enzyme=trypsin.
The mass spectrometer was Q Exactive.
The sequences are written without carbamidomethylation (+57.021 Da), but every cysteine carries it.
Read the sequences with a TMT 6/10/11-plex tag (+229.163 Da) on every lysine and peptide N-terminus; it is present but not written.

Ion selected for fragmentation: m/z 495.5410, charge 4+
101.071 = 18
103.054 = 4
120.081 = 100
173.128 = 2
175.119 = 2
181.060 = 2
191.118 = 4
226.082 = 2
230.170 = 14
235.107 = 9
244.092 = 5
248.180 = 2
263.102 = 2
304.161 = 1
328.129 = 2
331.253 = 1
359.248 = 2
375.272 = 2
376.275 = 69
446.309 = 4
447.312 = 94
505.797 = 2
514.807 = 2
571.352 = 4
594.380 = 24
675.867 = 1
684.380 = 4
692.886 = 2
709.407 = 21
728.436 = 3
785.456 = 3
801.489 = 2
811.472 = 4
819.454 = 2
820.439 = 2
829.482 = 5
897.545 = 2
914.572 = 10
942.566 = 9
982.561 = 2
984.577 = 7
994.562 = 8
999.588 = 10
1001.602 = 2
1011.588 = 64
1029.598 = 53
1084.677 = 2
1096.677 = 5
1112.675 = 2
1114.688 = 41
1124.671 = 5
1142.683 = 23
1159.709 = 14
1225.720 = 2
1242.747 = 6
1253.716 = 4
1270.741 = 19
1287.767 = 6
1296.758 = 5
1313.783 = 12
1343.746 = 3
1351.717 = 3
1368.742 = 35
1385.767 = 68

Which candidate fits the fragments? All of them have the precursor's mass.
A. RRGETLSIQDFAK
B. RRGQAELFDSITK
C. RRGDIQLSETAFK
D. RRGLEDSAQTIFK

A = RRGETLSIQDFAK.

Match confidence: 0.99
Fragment ions: 120.081 -> imm. F; 447.312 -> y2; 376.275 -> y1; 1385.767 -> b10; 1011.588 -> b7-H2O; 1029.598 -> b7; 1114.688 -> a8; 1368.742 -> b10-NH3; 594.380 -> y3; 1142.683 -> b8; 709.407 -> y4; 1270.741 -> b9; 101.071 -> imm. Q; 230.170 -> tag ion; 914.572 -> a6; 942.566 -> b6; 235.107 -> internal DF-CO; 1242.747 -> a9; 244.092 -> internal QD; 1124.671 -> b8-H2O; 829.482 -> b5; 1253.716 -> b9-NH3; 684.380 -> b10-H2O 2+; 811.472 -> b5-H2O; 728.436 -> b4; 820.439 -> y5-NH3; 801.489 -> a5; 819.454 -> y5-H2O; 359.248 -> y1-NH3; 263.102 -> internal DF; 1001.602 -> a7